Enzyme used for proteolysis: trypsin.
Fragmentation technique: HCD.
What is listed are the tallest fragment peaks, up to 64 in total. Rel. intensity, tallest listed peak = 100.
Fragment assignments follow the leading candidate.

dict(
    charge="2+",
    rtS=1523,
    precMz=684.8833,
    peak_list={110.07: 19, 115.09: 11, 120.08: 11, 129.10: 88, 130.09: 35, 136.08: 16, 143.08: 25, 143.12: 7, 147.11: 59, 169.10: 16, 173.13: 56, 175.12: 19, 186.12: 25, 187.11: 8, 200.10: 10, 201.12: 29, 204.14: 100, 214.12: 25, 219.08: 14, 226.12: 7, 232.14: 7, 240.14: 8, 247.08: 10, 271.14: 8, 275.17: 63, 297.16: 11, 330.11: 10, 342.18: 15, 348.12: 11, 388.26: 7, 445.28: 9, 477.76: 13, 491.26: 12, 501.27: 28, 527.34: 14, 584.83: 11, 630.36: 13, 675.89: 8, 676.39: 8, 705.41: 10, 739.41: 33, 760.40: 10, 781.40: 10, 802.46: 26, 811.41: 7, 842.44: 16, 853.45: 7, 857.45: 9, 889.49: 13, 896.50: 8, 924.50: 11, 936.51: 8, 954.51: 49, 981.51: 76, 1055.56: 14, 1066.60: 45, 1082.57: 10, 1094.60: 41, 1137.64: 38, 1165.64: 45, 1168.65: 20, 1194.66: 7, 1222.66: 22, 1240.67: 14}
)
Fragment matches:
mz,ion
147.11,y1 +K
204.14,y2 +G
275.17,y3 +A
388.26,y4 +L
445.28,y5 +G
630.36,y8 +GGA
842.44,y10 +PD
1055.56,y12 +GR
1168.65,y13 +L
584.83,y13(2+)
201.12,b2 +SI
527.34,b5 +LGR
739.41,b7 +PD
853.45,b9 +GG
924.50,b10 +A
981.51,b11 +G
491.26,b11(2+)
1094.60,b12 +L
1165.64,b13 +A
1222.66,b14 +G
129.10,y1-H2O
130.09,y1-NH3
186.12,y2-H2O
187.11,y2-NH3
173.13,a2
896.50,a10
1066.60,a12
1137.64,a13
1194.66,a14
ID: SILGRPDGGAGLAGK (confidence 0.99)
Modified residues: none; Calculated monoisotopic mass: 1367.7521 Da; Mass error: -0.0 ppm; Backbone bonds with an ion: 10 of 14; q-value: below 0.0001; Neutral mass: 1367.752 Da; Order not fixed by the main ion series: S1-I2, G4-R5, P6-D7